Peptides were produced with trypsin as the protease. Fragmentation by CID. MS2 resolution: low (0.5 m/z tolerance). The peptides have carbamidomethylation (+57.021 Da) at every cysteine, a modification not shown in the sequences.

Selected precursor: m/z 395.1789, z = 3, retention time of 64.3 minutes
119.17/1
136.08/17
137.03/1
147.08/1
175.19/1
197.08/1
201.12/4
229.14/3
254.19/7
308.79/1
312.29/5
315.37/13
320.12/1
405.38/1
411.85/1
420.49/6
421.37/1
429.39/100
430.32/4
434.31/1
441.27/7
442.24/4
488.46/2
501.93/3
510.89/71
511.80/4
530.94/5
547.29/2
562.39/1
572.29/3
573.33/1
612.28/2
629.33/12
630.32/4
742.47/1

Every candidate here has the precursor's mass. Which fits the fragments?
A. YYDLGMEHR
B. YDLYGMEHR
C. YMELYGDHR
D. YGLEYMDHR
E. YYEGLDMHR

A, peptide YYDLGMEHR. Matched fragment ions of the b and y series: 11 for A, 8 for B, 3 for C, 3 for D and 4 for E.

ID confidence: 99%
Ion assignments:
| m/z | ion |
|---|---|
| 136.08 | Y immonium |
| 312.29 | y2 |
| 315.37 | y5++ |
| 420.49 | y7-H2O++ |
| 429.39 | y7++ |
| 441.27 | y3 |
| 442.24 | b3 |
| 501.93 | y8-H2O++ |
| 510.89 | y8++ |
| 572.29 | y4 |
| 573.33 | y4 13C |
| 629.33 | y5 |
| 630.32 | y5 13C |
| 742.47 | y6 |